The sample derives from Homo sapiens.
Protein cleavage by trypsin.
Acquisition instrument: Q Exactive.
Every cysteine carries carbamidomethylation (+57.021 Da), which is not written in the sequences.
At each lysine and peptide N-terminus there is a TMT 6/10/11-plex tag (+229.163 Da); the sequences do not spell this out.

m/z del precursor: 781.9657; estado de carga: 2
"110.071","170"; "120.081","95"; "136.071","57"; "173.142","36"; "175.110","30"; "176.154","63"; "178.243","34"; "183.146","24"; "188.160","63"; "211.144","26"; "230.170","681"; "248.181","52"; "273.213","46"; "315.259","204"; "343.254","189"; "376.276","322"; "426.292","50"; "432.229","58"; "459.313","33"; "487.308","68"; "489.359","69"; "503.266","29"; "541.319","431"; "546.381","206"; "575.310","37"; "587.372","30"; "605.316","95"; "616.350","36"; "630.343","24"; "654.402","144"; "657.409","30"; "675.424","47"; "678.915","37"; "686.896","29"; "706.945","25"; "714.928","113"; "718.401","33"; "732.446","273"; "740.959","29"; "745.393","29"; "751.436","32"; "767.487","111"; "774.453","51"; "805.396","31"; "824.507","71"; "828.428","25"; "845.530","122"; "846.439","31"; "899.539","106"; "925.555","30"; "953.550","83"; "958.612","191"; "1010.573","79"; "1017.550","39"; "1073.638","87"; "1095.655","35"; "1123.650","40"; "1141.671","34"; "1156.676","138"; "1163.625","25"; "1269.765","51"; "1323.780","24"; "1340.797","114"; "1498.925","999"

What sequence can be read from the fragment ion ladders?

The precursor, m/z 781.9657 with charge state 2+, has neutral mass 1561.917 Da.

The y ladder begins at 19.018 (water plus a proton) and is read from the C-terminus:
y1 376.276: +357.258 = K(+229.16)
y2 489.359: +113.083 = L/I
y3 546.381: +57.022 = G
y4 675.424: +129.043 = E
y5 732.446: +57.022 = G
y6 845.530: +113.084 = L/I
y7 958.612: +113.082 = L/I
y8 1073.638: +115.026 = D
What remains between the final y ion and the whole peptide (MH+)? 489.29 = a gap that fits L/I + M(+15.99), or P + Y, after taking off the terminal +229.16 (order open)

Beginning at a proton (1.007), read the b ions from the N-terminus:
b1 343.254: +342.247 = L/I with the terminal +229.16
b3 605.316: +262.062 = a gap that fits D + M(+15.99), or M + M (order open)
b4 718.401: +113.085 = L/I
b? 1017.550: +299.149 = a gap that fits L/I + W (order open)
The last b ion falls 527.36 short of MH+ minus water, which corresponds to a gap of unknown composition

Given the precursor mass, the b ion at 343.254 and the y ion at 1073.638 break bonds that are 147.04 apart: M(+15.99)

We match the spectrum to LM(ox)DLLGEGLK, calculated mass 1561.916 Da. The ladders do not distinguish L from I.

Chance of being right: 99%
Fragment assignments:
- tag ion, 230.170
- a1, 315.259
- b1, 343.254
- y1, 376.276
- b2-CH4SO, 426.292
- y2, 489.359
- b3-CH4SO, 541.319
- y3, 546.381
- b3, 605.316
- b4-CH4SO, 654.402
- y4-H2O, 657.409
- y4, 675.424
- b4, 718.401
- y5, 732.446
- b5-CH4SO, 767.487
- b6-CH4SO, 824.507
- y6, 845.530
- b7-CH4SO, 953.550
- y7, 958.612
- b8-CH4SO, 1010.573
- b7, 1017.550
- y8, 1073.638
- b9-CH4SO, 1123.650
- y9-CH4SO, 1156.676